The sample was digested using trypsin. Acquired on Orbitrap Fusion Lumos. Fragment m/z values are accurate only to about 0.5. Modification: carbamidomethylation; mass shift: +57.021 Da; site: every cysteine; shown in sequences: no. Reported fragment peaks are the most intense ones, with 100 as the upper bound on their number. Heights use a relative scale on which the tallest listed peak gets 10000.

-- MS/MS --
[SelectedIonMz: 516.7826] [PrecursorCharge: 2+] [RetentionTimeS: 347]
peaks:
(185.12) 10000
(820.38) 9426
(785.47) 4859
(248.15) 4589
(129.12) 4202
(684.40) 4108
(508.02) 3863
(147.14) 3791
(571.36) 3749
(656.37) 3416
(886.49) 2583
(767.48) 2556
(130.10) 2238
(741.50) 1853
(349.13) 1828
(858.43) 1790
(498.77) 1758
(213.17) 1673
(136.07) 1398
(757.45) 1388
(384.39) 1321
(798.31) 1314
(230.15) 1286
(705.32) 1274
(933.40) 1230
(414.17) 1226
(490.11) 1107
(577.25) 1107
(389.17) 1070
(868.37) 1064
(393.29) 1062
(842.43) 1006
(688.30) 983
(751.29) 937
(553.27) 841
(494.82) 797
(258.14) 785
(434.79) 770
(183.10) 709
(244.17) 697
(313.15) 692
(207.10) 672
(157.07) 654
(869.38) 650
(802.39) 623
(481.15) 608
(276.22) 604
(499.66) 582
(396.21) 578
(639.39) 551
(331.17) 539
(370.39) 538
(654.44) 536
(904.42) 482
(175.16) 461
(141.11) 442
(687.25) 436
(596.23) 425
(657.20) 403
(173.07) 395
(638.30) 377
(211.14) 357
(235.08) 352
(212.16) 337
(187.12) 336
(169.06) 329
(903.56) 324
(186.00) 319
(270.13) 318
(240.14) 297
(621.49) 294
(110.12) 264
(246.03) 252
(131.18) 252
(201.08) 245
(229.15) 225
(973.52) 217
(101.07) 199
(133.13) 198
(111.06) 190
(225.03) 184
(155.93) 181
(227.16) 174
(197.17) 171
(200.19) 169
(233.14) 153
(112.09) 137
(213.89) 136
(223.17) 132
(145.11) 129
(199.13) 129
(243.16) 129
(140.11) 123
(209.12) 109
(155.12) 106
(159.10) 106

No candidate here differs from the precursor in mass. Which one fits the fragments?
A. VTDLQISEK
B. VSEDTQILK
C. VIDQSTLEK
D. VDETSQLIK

Select C (VIDQSTLEK).

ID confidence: almost certain
Fragment assignments: 185.12 (a_2) | 820.38 (y_7) | 129.12 (y_1-H2O) | 508.02 (precursor-H2O++) | 147.14 (y_1) | 886.49 (b_8) | 858.43 (a_8) | 213.17 (b_2) | 757.45 (b_7) | 705.32 (y_6) | 933.40 (y_8) | 577.25 (y_5) | 389.17 (y_3) | 868.37 (b_8-H2O) | 688.30 (y_6-NH3) | 258.14 (y_2-H2O) | 802.39 (y_7-H2O) | 276.22 (y_2)